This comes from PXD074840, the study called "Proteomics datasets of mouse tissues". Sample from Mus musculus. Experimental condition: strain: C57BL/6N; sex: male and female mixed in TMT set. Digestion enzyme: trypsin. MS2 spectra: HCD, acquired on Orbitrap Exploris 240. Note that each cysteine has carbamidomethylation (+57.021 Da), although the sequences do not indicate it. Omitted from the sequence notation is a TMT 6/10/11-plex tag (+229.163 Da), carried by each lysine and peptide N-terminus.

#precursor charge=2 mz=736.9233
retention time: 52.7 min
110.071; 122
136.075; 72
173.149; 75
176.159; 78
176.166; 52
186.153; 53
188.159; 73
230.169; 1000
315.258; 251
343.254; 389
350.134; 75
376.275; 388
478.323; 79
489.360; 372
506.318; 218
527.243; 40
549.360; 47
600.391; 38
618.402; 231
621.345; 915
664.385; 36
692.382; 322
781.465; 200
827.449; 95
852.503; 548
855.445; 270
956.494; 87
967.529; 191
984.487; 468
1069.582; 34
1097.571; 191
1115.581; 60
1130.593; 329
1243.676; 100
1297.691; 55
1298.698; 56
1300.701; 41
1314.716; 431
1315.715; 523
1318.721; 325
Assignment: LYDAYELK
Reliability: 0.99
Also possible: n/a
Modified residues: only the fixed ones | Molecular formula: C64[13C]8H111N11[15N]2O19 | Mass error: -0.5 ppm | Explained intensity: 76% | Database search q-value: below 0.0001 | Taxon: Mus musculus | Observed mass: 1471.832 Da | Order not shown by the fragments: none
Annotated peaks: imm(Y) 136.08 | intact tag 230.17 | a1+ 315.26 | b1+ 343.25 | internal YDA 350.13 | y1+ 376.28 | a2+ 478.32 | y2+ 489.36 | b2+ 506.32 | y3-H2O+ 600.39 | y3+ 618.40 | b3+ 621.35 | a4+ 664.39 | b4+ 692.38 | y4+ 781.47 | a5+ 827.45 | y5+ 852.50 | b5+ 855.45 | a6+ 956.49 | y6+ 967.53 | b6+ 984.49 | a7+ 1069.58 | b7+ 1097.57 | y7+ 1130.59